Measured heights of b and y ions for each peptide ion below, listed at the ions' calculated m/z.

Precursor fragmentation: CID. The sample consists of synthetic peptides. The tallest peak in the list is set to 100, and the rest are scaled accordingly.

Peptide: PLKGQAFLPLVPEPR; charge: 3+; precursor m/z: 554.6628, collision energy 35
(211.144 | 9) <b2>
(249.637 | 7) <y4++>
(272.172 | 16) <y2>
(299.171 | 3) <y5++>
(339.239 | 3) <b3>
(371.716 | 4) <b7++>
(396.261 | 1) <b4>
(404.240 | 91) <y7++>
(428.258 | 40) <b8++>
(460.782 | 16) <y8++>
(476.784 | 7) <b9++>
(498.267 | 100) <y4>
(524.319 | 7) <b5>
(533.326 | 12) <b10++>
(569.835 | 13) <y10++>
(582.861 | 45) <b11++>
(595.356 | 4) <b6>
(597.336 | 19) <y5>
(631.387 | 1) <b12++>
(662.375 | 2) <y12++>
(695.908 | 23) <b13++>
(710.420 | 9) <y6>
(726.422 | 4) <y13++>
(742.425 | 12) <b7>
(744.435 | 2) <b14++>
(807.472 | 57) <y7>
(855.509 | 65) <b8>
(920.556 | 1) <y8>
(1065.646 | 2) <b10>
(1164.714 | 3) <b11>

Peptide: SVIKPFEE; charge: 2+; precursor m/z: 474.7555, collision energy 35
(148.060 | 5) <y1>
(187.108 | 28) <b2>
(277.103 | 2) <y2>
(300.192 | 7) <b3>
(381.705 | 9) <y6++>
(401.229 | 4) <b7++>
(424.171 | 1) <y3>
(428.287 | 2) <b4>
(431.239 | 2) <y7++>
(521.224 | 9) <y4>
(649.319 | 17) <y5>
(672.408 | 5) <b6>
(762.403 | 100) <y6>
(801.451 | 19) <b7>

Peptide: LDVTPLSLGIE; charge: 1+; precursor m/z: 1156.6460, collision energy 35
(518.282 | 2) <y5>
(526.287 | 1) <b5>
(639.371 | 10) <b6>
(726.403 | 7) <b7>
(728.419 | 44) <y7>
(829.467 | 9) <y8>
(839.487 | 31) <b8>
(896.509 | 46) <b9>
(928.535 | 3) <y9>
(1009.593 | 100) <b10>

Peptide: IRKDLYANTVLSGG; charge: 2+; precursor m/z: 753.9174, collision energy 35
(270.192 | 5) <b2>
(333.177 | 10) <y4>
(398.287 | 4) <b3>
(430.753 | 3) <b7++>
(432.245 | 4) <y5>
(487.775 | 7) <b8++>
(513.314 | 16) <b4>
(533.293 | 5) <y6>
(538.298 | 9) <b9++>
(587.833 | 51) <b10++>
(619.325 | 4) <y12++>
(626.398 | 25) <b5>
(644.375 | 75) <b11++>
(647.336 | 8) <y7>
(687.891 | 100) <b12++>
(697.375 | 6) <y13++>
(716.401 | 36) <b13++>
(718.373 | 14) <y8>
(789.462 | 25) <b6>
(860.499 | 30) <b7>
(881.436 | 6) <y9>
(974.542 | 21) <b8>
(994.520 | 6) <y10>
(1075.589 | 11) <b9>
(1174.658 | 54) <b10>
(1237.642 | 4) <y12>
(1287.742 | 11) <b11>

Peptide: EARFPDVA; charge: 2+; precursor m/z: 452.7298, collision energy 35
(189.123 | 6) <y2>
(201.087 | 3) <b2>
(357.188 | 2) <b3>
(358.672 | 4) <b6++>
(401.203 | 5) <y4>
(408.206 | 100) <b7++>
(504.257 | 2) <b4>
(548.271 | 1) <y5>
(704.373 | 1) <y6>
(716.336 | 11) <b6>
(815.405 | 4) <b7>